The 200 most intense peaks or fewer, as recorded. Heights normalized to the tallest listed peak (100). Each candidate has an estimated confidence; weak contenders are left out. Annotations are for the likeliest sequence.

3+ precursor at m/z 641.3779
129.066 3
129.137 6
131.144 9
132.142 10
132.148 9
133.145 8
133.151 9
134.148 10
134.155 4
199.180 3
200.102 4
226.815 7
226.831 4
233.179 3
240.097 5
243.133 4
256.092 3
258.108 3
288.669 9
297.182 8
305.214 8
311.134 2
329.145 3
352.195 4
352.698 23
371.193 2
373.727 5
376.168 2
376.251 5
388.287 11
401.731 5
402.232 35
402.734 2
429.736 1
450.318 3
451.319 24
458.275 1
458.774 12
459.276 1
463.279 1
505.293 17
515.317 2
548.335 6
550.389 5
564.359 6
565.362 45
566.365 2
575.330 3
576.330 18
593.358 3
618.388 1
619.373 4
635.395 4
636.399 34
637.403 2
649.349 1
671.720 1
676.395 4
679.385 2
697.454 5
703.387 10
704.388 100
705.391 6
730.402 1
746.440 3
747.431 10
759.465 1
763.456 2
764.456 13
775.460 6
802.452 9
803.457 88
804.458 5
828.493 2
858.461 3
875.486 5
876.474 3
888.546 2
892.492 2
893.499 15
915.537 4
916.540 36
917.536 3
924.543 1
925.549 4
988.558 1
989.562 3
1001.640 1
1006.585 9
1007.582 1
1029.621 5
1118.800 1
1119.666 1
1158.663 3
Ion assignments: 451.319 y1; 565.362 y2; 636.399 y3; 764.456 y4; 893.499 y5; 1006.585 y6; 1119.666 y7; 376.251 b1; 505.293 b2; 576.330 b3; 704.388 b4; 803.457 b5; 916.540 b6; 1029.621 b7; 1158.663 b8; 618.388 y3-H2O; 619.373 y3-NH3; 747.431 y4-NH3; 875.486 y5-H2O; 876.474 y5-NH3; 989.562 y6-NH3; 548.335 a3; 676.395 a4; 775.460 a5; 888.546 a6; 200.102 int AQ; 240.097 int EQ-H2O; 243.133 int IE; 258.108 int EQ; 311.134 int EAQ-H2O; 329.145 int EAQ; 371.193 int IEQ; 305.214 tag ion; 129.137 tag reporter; 131.144 tag reporter; 132.142 tag reporter; 132.148 tag reporter; 133.145 tag reporter; 133.151 tag reporter; 134.148 tag reporter; 134.155 tag reporter; 566.365 y2 isotope; 637.403 y3 isotope; 705.391 b4 isotope; 804.458 b5 isotope; 917.536 b6 isotope; 1007.582 y6 isotope
Candidate peptides:
1) [+304.2071]-AEAQVIIEQANK[+304.2071] (confident)
Calculated mass: 1921.1130 Da
Explained intensity: 72%
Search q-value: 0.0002
Precursor neutral mass: 1921.112 Da
Residues whose order the peaks leave open: none

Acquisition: Protein digestion was performed with trypsin. Instrument = Orbitrap Fusion Lumos.